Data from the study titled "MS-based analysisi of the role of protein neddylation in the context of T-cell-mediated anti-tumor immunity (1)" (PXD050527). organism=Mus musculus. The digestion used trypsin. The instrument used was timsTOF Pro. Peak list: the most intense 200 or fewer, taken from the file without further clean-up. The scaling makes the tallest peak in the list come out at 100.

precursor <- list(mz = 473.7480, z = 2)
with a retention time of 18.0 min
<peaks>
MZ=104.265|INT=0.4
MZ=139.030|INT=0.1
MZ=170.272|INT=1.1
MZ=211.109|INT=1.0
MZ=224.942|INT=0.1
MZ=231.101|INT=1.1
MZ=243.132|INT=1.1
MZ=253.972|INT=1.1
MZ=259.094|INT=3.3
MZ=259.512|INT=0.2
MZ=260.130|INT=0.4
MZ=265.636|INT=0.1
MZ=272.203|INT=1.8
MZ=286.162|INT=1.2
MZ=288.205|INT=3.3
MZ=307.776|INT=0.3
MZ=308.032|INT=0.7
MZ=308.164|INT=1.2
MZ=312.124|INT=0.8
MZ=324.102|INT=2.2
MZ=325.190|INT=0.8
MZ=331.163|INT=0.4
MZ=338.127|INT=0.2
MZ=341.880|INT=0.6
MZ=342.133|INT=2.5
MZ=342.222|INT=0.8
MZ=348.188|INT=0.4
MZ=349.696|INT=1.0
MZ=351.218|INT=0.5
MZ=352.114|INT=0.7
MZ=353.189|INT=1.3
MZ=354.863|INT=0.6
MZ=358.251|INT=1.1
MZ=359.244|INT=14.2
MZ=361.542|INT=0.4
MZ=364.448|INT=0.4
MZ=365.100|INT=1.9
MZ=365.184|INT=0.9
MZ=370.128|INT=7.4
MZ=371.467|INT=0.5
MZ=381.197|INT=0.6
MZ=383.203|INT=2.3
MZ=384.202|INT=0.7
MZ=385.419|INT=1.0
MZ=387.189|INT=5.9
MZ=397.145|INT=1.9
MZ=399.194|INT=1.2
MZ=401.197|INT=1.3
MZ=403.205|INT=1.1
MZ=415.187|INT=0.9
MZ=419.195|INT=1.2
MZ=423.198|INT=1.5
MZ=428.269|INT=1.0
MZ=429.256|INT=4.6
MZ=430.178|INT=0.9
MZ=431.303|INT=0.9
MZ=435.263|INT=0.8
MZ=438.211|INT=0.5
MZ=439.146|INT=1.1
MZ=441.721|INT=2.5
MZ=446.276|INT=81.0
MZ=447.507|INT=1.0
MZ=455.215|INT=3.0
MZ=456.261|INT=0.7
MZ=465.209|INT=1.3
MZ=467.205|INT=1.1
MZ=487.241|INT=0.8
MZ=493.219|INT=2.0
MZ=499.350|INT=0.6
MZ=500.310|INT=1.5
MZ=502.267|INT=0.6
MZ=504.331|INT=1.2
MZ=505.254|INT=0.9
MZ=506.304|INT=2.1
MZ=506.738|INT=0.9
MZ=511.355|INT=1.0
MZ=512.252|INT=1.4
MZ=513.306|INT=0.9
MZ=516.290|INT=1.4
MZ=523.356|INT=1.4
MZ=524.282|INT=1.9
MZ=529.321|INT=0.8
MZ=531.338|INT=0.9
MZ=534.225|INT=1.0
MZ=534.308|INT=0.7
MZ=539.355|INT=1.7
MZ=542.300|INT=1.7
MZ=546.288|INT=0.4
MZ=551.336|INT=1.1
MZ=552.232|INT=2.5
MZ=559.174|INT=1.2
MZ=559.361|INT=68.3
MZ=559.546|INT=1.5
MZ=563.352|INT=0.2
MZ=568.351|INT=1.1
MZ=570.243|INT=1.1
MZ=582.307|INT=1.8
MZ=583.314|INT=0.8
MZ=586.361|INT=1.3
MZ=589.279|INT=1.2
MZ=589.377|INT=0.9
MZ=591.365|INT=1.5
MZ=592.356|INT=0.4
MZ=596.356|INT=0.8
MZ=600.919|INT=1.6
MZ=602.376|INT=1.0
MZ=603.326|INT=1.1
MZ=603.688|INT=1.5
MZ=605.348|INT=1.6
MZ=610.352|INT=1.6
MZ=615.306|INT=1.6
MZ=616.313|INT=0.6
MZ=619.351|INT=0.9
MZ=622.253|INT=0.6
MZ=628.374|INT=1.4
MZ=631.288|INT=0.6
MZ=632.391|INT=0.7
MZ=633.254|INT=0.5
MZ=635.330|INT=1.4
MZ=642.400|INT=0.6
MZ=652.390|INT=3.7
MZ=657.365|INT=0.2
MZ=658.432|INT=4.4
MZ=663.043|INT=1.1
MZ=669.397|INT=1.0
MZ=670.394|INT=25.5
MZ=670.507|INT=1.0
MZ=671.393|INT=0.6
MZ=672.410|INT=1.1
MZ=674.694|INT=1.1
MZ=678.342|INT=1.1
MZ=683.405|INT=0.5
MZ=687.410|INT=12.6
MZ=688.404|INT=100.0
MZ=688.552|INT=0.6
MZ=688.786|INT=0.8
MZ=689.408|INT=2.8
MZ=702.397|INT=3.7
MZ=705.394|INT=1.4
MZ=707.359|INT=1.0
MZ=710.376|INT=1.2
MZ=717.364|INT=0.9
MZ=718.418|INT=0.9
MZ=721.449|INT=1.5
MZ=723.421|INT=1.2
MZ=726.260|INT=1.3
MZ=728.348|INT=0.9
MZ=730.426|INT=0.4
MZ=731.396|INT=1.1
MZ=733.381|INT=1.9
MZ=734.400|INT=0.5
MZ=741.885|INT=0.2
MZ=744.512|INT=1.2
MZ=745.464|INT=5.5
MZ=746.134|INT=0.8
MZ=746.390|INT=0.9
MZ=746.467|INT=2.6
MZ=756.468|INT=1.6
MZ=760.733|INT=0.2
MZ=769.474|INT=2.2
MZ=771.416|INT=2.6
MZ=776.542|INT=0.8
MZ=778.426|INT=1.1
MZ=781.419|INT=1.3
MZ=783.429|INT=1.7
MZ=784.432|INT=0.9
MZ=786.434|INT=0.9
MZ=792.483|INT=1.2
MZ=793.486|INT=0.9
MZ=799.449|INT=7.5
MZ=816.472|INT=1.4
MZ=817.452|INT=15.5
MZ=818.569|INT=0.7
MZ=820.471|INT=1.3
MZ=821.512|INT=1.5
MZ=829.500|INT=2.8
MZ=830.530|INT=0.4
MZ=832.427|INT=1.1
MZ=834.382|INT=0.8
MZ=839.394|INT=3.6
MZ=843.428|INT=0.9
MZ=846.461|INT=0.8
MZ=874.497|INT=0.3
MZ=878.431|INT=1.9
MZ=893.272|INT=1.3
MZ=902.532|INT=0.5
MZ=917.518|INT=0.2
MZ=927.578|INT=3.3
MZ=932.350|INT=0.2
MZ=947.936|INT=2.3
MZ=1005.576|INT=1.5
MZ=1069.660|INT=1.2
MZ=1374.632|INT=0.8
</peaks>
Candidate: EEELSAIR
Conf.: 0.99
Mods: none; Matched intensity: 58%; Bond coverage: 6 of 7; Neutral mass: 945.481 Da
Labelled peaks:
231.101	a2
259.094	b2
288.205	y2
359.244	y3
370.128	b3-H2O
428.269	y4-H2O
446.276	y4
559.361	y5
570.243	b5-H2O
670.394	y6-H2O
671.393	y6-H2O M+1
688.404	y6
689.408	y6 M+1
817.452	y7